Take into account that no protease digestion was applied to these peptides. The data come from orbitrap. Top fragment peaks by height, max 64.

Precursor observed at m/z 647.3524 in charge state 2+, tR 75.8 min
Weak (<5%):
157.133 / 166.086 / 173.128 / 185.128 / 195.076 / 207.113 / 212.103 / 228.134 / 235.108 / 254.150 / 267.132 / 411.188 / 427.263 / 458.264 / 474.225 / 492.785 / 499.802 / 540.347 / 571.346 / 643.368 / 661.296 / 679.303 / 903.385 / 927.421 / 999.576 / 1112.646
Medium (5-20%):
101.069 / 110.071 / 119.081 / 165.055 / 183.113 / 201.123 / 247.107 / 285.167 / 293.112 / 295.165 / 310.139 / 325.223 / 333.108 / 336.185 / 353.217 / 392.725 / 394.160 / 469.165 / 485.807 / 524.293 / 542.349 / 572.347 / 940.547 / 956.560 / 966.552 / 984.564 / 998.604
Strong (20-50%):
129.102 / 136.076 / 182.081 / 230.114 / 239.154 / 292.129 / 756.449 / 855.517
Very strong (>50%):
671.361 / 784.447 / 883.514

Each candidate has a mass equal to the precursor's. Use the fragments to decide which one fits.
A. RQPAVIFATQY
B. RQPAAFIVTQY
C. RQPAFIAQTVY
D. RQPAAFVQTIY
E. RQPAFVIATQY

RQPAAFIVTQY, option B. How many b and y ions does each candidate match? 7 for A, 12 for B, 4 for C, 6 for D and 7 for E.

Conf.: 99%
Fragment assignments: 136.076 = imm Y; 173.128 = int(VT-CO); 182.081 = y1; 183.113 = int(VT-H2O); 201.123 = int(VT); 212.103 = int(TQ-H2O); 230.114 = int(TQ); 285.167 = b2; 292.129 = y2-H2O; 293.112 = y2-NH3; 310.139 = y2; 336.185 = b6²⁺; 392.725 = b7²⁺; 394.160 = y3-NH3; 411.188 = y3; 492.785 = b9²⁺; 524.293 = b5; 643.368 = a6; 671.361 = b6; 756.449 = a7; 784.447 = b7; 855.517 = a8; 883.514 = b8; 956.560 = a9; 966.552 = b9-H2O; 984.564 = b9